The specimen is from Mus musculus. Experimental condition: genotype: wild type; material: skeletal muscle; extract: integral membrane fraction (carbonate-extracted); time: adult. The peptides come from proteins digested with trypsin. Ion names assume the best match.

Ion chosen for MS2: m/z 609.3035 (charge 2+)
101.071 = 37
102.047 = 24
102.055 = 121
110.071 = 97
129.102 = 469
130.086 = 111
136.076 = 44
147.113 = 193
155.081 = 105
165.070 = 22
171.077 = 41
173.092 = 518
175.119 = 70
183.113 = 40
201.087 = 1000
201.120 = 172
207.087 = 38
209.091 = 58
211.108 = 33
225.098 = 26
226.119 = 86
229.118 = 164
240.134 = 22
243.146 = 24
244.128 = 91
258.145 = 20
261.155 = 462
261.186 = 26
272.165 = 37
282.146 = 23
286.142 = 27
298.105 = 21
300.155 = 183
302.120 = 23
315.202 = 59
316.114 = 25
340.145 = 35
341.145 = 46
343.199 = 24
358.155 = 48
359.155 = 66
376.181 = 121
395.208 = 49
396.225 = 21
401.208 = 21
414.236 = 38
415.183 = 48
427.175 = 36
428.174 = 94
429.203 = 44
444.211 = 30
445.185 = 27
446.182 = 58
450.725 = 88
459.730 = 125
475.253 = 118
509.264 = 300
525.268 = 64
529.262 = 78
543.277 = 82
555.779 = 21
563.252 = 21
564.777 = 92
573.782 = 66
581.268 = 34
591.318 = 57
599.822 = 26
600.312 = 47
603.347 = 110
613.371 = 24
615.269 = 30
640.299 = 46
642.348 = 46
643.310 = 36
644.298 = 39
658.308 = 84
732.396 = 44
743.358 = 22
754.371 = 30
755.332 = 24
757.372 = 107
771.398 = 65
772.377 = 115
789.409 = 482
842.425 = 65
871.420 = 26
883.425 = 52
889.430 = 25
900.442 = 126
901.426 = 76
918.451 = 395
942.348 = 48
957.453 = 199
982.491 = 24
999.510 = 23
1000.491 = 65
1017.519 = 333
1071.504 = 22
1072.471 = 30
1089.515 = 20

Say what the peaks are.
102.055 Imm-E, 129.102 y1-H2O, 130.086 y1-NH3, 147.113 y1, 173.092 a2, 201.087 b2, 211.108 int. EV-H2O, 229.118 int. EV, 240.134 int. EK-H2O, 243.146 y2-H2O, 244.128 y2-NH3, 258.145 int. EK, 261.155 y2, 282.146 b3-H2O, 286.142 int. VEG, 298.105 int. EGE-H2O, 300.155 b3, 316.114 int. EGE, 343.199 int. KVD, 359.155 y3-NH3, 376.181 y3, 395.208 y7++, 414.236 int. GEKV, 415.183 int. EVEG, 444.211 int. EGEK, 450.725 y8-H2O++, 459.730 y8++, 475.253 y4, 509.264 y9++, 564.777 y10-H2O++, 573.782 y10++, 603.347 y5, 743.358 b7, 771.398 y7-H2O, 772.377 y7-NH3, 789.409 y7, 842.425 b8, 900.442 y8-H2O, 901.426 y8-NH3, 918.451 y8, 957.453 b9, 999.510 y9-H2O, 1000.491 y9-NH3, 1017.519 y9, 1071.504 b10

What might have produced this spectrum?
AEVEGEKVDNK
Confidence: near certain, 99%

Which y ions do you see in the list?
y1, y2, y3, y4, y5, y7, y8, y9 and y10.

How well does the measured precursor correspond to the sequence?
The calculated m/z comes out at 609.3040, for an error of -0.9 ppm.

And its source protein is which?
Mitochondrial proton/calcium exchanger protein (Letm1, Q9Z2I0), residues 452 to 462.

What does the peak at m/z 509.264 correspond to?
Assignment for m/z 509.264: y9++, i.e. the last 9 residues (VEGEKVDNK), charge 2+.